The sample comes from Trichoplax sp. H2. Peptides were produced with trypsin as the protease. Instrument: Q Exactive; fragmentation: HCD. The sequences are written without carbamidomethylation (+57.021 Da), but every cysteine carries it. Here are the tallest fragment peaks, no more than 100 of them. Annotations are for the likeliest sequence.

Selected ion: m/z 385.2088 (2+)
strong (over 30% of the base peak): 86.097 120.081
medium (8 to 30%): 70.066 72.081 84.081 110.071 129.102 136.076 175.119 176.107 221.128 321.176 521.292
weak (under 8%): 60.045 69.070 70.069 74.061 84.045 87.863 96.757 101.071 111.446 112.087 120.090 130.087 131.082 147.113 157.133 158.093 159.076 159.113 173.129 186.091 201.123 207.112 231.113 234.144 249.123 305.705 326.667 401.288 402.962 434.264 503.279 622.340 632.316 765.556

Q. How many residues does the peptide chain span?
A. Length: 7 residues.

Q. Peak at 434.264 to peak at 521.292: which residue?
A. The spacing comes out at 87.028. That corresponds to serine (S), residue mass 87.032.

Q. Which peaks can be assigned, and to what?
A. y1 (147.11); y2 (234.14); y3 (321.18); y4 (434.26); y5 (521.29); y6 (622.34); b2 (249.12); y1-H2O (129.10); y1-NH3 (130.09); y5-H2O (503.28); b2-H2O (231.11); a2 (221.13); int. SL-CO (173.13); int. SL (201.12); immonium S (60.05); immonium T (74.06); immonium K-NH3 (84.08); immonium L/I (86.10); immonium F (120.08)

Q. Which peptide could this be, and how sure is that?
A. FTSLSSK
Est. probability: 99%
Next best: none

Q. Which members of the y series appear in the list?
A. y1, y2, y3, y4, y5 and y6.

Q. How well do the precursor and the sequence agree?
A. Computed m/z 385.2082, giving +1.7 ppm error.

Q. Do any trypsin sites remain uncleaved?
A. Missed cleavages: none.